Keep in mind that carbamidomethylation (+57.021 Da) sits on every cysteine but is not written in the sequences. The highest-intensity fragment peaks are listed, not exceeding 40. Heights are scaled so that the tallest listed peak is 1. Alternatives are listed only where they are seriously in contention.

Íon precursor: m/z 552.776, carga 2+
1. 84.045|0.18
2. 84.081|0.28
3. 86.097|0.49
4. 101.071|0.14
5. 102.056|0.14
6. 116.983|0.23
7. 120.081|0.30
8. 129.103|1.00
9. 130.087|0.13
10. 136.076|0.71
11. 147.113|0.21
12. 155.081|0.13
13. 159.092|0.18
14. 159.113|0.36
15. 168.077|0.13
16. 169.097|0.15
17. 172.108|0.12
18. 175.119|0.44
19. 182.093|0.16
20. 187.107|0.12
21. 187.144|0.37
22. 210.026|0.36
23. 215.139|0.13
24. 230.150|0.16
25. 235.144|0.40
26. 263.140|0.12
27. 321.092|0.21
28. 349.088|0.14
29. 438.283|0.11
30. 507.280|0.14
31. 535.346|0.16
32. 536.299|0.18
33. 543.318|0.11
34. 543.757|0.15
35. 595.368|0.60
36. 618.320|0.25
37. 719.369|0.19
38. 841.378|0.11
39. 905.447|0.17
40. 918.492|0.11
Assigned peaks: y1 +R (175.119) | y6 (618.320) | y7 +T (719.369) | y8 +W (905.447) | b2-H2O (182.093) | a1 (101.071) | a2 (172.108) | E-H2O immonium (84.045) | E immonium (102.056) | W immonium (159.092)
Candidate: QAWTGAESVR, high
Molecular formula: C47H73N15O16; Intensity explained: 20%; Neutral mass: 1103.537 Da; Order taken from the database: Q1-A2, G5-V9

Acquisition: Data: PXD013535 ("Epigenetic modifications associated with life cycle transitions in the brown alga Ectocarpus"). The sample under study is from Ectocarpus siliculosus. Recorded for this sample: strain: Ec32; material: histones from isolated nuclei; extract: acid-extracted histones, SDS-PAGE gel band, protease digest. The digestion used trypsin. Acquisition details: instrument Q Exactive HF-X, fragmentation HCD.